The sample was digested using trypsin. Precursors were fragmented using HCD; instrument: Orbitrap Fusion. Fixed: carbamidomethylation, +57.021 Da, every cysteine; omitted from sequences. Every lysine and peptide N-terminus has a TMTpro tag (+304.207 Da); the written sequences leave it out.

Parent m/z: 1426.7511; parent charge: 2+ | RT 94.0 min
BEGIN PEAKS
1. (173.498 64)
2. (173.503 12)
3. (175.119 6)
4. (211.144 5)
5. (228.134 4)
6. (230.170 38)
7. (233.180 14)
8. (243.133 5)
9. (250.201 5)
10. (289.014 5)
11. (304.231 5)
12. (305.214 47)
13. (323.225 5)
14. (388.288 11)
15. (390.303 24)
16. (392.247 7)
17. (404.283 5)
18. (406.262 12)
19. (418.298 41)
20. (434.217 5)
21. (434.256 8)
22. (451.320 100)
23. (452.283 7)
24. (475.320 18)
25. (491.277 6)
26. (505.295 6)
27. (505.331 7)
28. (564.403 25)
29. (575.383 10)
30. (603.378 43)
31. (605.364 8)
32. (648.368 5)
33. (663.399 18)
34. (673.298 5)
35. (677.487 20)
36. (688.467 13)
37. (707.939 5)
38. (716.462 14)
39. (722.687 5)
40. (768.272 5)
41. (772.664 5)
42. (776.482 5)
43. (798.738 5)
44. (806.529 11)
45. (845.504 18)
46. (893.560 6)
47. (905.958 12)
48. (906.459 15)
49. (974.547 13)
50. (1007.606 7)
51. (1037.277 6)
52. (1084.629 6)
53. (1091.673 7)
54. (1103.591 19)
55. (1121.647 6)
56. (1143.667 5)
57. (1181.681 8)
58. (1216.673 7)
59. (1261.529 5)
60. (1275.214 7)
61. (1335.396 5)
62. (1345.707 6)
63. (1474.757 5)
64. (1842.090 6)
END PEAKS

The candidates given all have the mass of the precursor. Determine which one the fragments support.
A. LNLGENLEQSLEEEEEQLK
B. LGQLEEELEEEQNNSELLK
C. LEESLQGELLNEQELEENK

Candidate B.

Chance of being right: 0.99
Peak assignments: 243.133 LE internal | 305.214 intact tag | 390.303 a1 | 418.298 b1 | 451.320 y1 | 475.320 b2 | 564.403 y2 | 575.383 a3 | 603.378 b3 | 677.487 y3 | 688.467 a4 | 716.462 b4 | 806.529 y4 | 845.504 b5 | 893.560 y5 | 974.547 b6 | 1007.606 y6 | 1103.591 b7 | 1121.647 y7 | 1216.673 b8 | 1345.707 b9 | 1474.757 b10